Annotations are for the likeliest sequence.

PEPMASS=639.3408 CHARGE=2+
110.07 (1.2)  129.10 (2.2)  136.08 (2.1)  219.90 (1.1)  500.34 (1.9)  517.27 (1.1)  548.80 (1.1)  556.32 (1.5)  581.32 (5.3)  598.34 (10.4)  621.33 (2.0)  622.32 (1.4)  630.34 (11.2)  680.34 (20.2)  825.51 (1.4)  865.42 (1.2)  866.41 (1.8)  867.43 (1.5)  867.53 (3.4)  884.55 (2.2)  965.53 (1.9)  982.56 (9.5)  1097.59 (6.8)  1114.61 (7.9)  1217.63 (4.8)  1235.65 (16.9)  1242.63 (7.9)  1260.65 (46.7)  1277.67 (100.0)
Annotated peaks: 680.34 [y5] | 866.41 [y7] | 598.34 [b5] | 867.53 [b7] | 982.56 [b8] | 548.80 [b9^2] | 581.32 [b5-17] | 965.53 [b8-17] | 630.34 [precursor-18^2] | 1277.67 [precursor] | 136.08 [immonium Y]
Suggested sequence: RVRADLRDNY
Posterior probability: 99%
Mods: none; Elemental formula: C53H88N20O17; Share of listed intensity explained: 60%; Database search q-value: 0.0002; Protein match: Bifunctional glutamate/proline--tRNA ligase (EPRS1, P07814); Protein positions: 1340-1349; Organism: Homo sapiens; Observed mass: 1276.667 Da

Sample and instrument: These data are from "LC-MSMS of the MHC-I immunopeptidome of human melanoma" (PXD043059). Organism(s): Homo sapiens. Experimental condition: extract: MHC class I immunoprecipitated peptides. Digestion enzyme: none used. Note that the instrument was orbitrap.